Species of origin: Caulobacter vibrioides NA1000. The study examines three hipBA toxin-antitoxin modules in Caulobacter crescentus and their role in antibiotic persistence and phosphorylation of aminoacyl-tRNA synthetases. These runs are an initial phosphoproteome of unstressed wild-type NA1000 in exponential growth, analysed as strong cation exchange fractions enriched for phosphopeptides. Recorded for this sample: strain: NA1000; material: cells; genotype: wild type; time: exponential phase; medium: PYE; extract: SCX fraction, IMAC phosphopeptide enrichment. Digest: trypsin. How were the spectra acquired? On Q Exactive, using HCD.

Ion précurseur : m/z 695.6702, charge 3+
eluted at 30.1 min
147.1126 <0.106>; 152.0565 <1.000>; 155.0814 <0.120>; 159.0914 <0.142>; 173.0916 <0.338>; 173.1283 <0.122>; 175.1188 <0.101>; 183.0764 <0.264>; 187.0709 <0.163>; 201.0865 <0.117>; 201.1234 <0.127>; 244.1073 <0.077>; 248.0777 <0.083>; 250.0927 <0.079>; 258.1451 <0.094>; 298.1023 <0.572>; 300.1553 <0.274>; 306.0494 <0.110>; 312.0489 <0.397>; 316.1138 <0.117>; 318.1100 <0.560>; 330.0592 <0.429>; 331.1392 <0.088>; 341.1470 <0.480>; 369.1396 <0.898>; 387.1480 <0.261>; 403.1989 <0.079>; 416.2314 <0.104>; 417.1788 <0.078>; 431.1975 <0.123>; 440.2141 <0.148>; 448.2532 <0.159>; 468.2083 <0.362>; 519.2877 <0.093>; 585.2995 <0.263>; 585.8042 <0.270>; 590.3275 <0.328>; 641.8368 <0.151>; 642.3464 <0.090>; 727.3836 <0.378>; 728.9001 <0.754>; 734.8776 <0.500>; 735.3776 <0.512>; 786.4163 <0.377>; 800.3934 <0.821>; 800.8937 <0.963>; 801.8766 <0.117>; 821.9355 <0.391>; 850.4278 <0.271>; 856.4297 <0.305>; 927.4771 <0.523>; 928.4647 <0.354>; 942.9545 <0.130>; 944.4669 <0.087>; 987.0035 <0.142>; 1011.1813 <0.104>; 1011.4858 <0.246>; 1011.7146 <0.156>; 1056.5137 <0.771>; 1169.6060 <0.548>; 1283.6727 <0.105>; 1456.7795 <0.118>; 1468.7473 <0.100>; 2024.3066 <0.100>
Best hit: EADAVMGEILEAEHAAGPFK (near certain)
Formula: C91H141N23O31S
Calculated mass: 2083.9885 Da
Backbone bonds with an ion: 15 of 19
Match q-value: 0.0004
Protein: Mg-dependent Dnase TatD (CCNA_01898, A0A0H3C8G2)
Protein positions: 134-153
Protein's organism: Caulobacter vibrioides
Peak labels: 147.1126: y1, 155.0814: int. GP, 173.0916: a2, 183.0764: b2-H2O, 187.0709: int. AD, 201.0865: b2, 298.1023: b3-H2O, 300.1553: int. GEI, 316.1138: b3, 318.1100: int. MGE, 369.1396: b4-H2O, 387.1480: b4, 417.1788: int. DAVM, 431.1975: int. MGEI, 448.2532: y4, 468.2083: b5-H2O, 519.2877: y5, 585.2995: y11++, 585.8042: y11++ M+1, 590.3275: y6, 641.8368: y12++, 727.3836: y7, 734.8776: y14++, 735.3776: y14++ M+1, 800.3934: y15++, 800.8937: y15++ M+1, 856.4297: y8, 927.4771: y9, 942.9545: y18++, 1011.4858: b10-H2O, 1056.5137: y10, 1169.6060: y11, 1468.7473: y14